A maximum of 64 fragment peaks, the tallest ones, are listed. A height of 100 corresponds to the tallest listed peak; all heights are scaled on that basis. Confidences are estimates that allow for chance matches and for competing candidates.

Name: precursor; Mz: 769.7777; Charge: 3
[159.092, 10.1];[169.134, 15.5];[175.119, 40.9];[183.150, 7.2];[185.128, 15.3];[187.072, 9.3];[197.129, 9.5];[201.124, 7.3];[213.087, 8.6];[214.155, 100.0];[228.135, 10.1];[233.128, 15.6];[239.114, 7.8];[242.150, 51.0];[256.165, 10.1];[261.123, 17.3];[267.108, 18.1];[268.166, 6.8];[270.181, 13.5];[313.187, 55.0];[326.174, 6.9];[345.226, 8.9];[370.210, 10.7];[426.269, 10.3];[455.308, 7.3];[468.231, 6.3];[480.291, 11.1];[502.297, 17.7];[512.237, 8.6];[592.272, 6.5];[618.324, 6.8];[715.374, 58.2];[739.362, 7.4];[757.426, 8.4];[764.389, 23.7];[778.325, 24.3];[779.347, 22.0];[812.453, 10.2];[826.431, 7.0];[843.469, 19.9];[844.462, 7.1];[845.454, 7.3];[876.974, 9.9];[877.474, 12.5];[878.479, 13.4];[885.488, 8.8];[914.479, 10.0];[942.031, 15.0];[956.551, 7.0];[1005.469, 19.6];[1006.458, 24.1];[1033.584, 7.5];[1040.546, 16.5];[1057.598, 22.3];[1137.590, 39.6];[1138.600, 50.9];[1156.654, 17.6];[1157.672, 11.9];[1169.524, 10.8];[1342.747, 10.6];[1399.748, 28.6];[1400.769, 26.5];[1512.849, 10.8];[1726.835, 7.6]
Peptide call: [Carbamidomethyl]-AIAILQQIGWVTLKPGTDAVR [more likely than not]
Fragment ions: 159.092 imm. W; 175.119 y1+; 185.128 int(IA); 187.072 int(DA); 201.124 int(VT); 214.155 a2+; 242.150 b2+; 313.187 b3+; 345.226 y3+; 370.210 int(LQQ); 426.269 b4+; 618.324 y6+; 715.374 y7+; 812.453 y15-NH3++; 826.431 y8-NH3+; 843.469 y8+; 956.551 y9+; 1033.584 y19++; 1057.598 y10+; 1156.654 y11+; 1342.747 y12+; 1512.849 y14+

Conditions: The sample is from Cupriavidus metallidurans CH34. Sample conditions: medium: Tris-buffered mineral salt medium with sodium gluconate. The proteins underwent trypsin digestion. The spectra come from Orbitrap Exploris 480, and fragmentation was by HCD.